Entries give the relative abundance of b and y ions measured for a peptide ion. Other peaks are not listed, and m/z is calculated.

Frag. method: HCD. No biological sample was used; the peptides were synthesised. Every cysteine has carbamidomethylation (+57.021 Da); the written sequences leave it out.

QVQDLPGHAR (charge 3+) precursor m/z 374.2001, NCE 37
175.119 : 752 [y1];
192.111 : 177 [y3++];
220.622 : 83 [y4++];
246.156 : 221 [y2];
269.148 : 618 [y5++];
383.215 : 194 [y3];
440.236 : 678 [y4];
537.289 : 1000 [y5];
650.373 : 171 [y6]

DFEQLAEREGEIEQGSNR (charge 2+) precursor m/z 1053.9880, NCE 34
175.119 : 291 [y1];
263.103 : 188 [b2];
289.162 : 49 [y2];
376.194 : 36 [y3];
392.145 : 183 [b3];
433.215 : 144 [y4];
520.204 : 171 [b4];
561.274 : 335 [y5];
588.270 : 24 [b10++];
633.288 : 82 [b5];
637.808 : 373 [y11++];
690.317 : 129 [y6];
704.325 : 26 [b6];
737.848 : 44 [y13++];
794.390 : 49 [y14++];
803.401 : 200 [y7];
858.419 : 301 [y15++];
922.940 : 40 [y16++];
932.443 : 31 [y8];
989.465 : 349 [y9];
989.469 : 349 [b8];
996.474 : 1000 [y17++];
1118.507 : 238 [y10];
1118.511 : 238 [b9];
1175.533 : 23 [b10];
1304.575 : 173 [b11];
1403.651 : 23 [y12];
1417.659 : 72 [b12];
1546.702 : 149 [b13];
1674.761 : 48 [b14];
1932.857 : 57 [b17]

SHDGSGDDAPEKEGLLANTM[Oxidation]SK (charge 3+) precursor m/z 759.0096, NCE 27
147.113 : 59 [y1];
225.098 : 1000 [b2];
234.145 : 132 [y2];
340.125 : 313 [b3];
381.180 : 47 [y3];
397.147 : 57 [b4];
482.228 : 59 [y4];
484.179 : 83 [b5];
534.697 : 46 [b11++];
596.271 : 197 [y5];
604.321 : 255 [y11++];
656.227 : 107 [b7];
663.266 : 243 [b13++];
667.308 : 296 [y6];
691.776 : 123 [b14++];
717.369 : 258 [y13++];
748.318 : 189 [b15++];
752.887 : 499 [y14++];
771.254 : 431 [b8];
780.392 : 376 [y7];
804.860 : 110 [b16++];
810.401 : 218 [y15++];
842.291 : 522 [b9];
893.476 : 66 [y8];
896.425 : 117 [y17++];
947.924 : 60 [b19++];
950.498 : 263 [y9];
968.452 : 339 [y19++];
1025.965 : 939 [y20++];
1068.386 : 242 [b11];
1079.540 : 256 [y10]

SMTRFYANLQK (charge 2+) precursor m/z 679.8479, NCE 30
147.113 : 967 [y1];
275.171 : 212 [y2];
486.224 : 259 [b8++];
542.766 : 473 [b9++];
971.440 : 1000 [b8];
1084.524 : 669 [b9];
1212.583 : 656 [b10]

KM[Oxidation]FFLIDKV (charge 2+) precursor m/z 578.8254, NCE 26
118.086 : 70 [y1];
246.181 : 562 [y2];
276.138 : 151 [b2];
342.183 : 15 [b5++];
361.208 : 423 [y3];
398.725 : 12 [b6++];
423.206 : 59 [b3];
474.292 : 173 [y4];
514.778 : 41 [y8++];
520.286 : 94 [b8++];
587.376 : 126 [y5];
683.359 : 466 [b5];
734.445 : 124 [y6];
796.443 : 822 [b6];
881.513 : 388 [y7];
911.470 : 1000 [b7];
1028.548 : 480 [y8];
1039.564 : 83 [b8]

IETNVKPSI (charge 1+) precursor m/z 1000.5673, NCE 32
219.134 : 23 [y2];
243.134 : 545 [b2];
316.187 : 247 [y3];
344.182 : 244 [b3];
444.282 : 692 [y4];
458.225 : 706 [b4];
543.350 : 68 [y5];
557.293 : 1000 [b5];
657.393 : 45 [y6];
685.388 : 119 [b6];
758.441 : 105 [y7];
782.441 : 155 [b7];
869.473 : 39 [b8];
887.483 : 37 [y8]

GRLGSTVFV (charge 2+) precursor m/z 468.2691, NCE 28
118.086 : 172 [y1];
214.130 : 17 [b2];
265.155 : 484 [y2];
336.195 : 18 [b7++];
572.315 : 186 [b6];
671.383 : 1000 [b7];
818.452 : 346 [b8]

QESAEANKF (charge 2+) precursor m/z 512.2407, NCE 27
166.086 : 333 [y1];
258.108 : 350 [b2];
294.181 : 366 [y2];
340.174 : 58 [y6++];
345.140 : 64 [b3];
383.690 : 158 [y7++];
408.224 : 285 [y3];
416.178 : 33 [b4];
429.701 : 163 [b8++];
479.261 : 758 [y4];
545.220 : 38 [b5];
608.304 : 809 [y5];
616.257 : 39 [b6];
679.341 : 384 [y6];
730.300 : 61 [b7];
766.373 : 1000 [y7];
895.416 : 161 [y8]

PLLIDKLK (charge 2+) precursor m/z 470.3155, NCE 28
147.113 : 107 [y1];
211.144 : 613 [b2];
260.197 : 71 [y2];
680.434 : 60 [b6];
729.487 : 1000 [y6];
793.518 : 16 [b7];
842.571 : 334 [y7]

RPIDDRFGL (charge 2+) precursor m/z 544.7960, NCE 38
132.102 : 339 [y1];
189.123 : 238 [y2];
254.161 : 84 [b2];
367.245 : 163 [b3];
377.204 : 241 [b6++];
466.745 : 108 [y8++];
479.249 : 125 [b8++];
482.272 : 727 [b4];
492.293 : 444 [y4];
597.299 : 561 [b5];
607.320 : 1000 [y5];
722.347 : 421 [y6];
835.431 : 224 [y7];
932.484 : 947 [y8]

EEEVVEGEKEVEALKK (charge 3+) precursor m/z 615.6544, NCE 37
147.113 : 539 [y1];
259.092 : 356 [b2];
275.208 : 588 [y2];
388.135 : 121 [b3];
388.292 : 140 [y3];
459.329 : 294 [y4];
472.792 : 209 [y8++];
565.824 : 570 [y10++];
588.372 : 283 [y5];
630.346 : 696 [y11++];
679.880 : 1000 [y12++];
687.440 : 271 [y6];
729.414 : 415 [y13++];
793.935 : 249 [y14++];
816.483 : 404 [y7];
944.578 : 223 [y8];
1029.474 : 33 [b9];
1073.620 : 57 [y9];
1130.642 : 296 [y10];
1259.684 : 180 [y11]

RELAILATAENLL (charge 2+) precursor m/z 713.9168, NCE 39
132.102 : 64 [y1];
245.186 : 177 [y2];
286.151 : 38 [b2];
348.724 : 205 [b6++];
384.242 : 168 [b7++];
399.235 : 66 [b3];
434.766 : 79 [b8++];
470.272 : 287 [b4];
583.356 : 1000 [b5];
648.370 : 83 [b12++];
696.440 : 831 [b6];
767.477 : 710 [b7];
868.525 : 357 [b8];
939.562 : 356 [b9];
1068.605 : 582 [b10];
1182.648 : 592 [b11]

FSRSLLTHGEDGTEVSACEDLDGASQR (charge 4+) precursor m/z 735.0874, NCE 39
175.119 : 486 [y1];
303.178 : 73 [y2];
390.210 : 194 [y3];
391.209 : 84 [b3];
415.207 : 63 [b11+++];
461.247 : 111 [y4];
471.761 : 74 [b8++];
500.272 : 137 [b9++];
518.268 : 1000 [y5];
564.793 : 138 [b10++];
591.325 : 78 [b5];
622.307 : 322 [b11++];
633.295 : 574 [y6];
650.818 : 253 [b12++];
701.341 : 189 [b13++];
704.409 : 211 [b6];
746.379 : 260 [y7];
765.863 : 494 [b14++];
805.457 : 267 [b7];
815.397 : 91 [b15++];
858.913 : 44 [b16++];
861.406 : 265 [y8];
942.516 : 179 [b8];
990.449 : 155 [y9];
1150.479 : 94 [y10];
1243.607 : 72 [b11]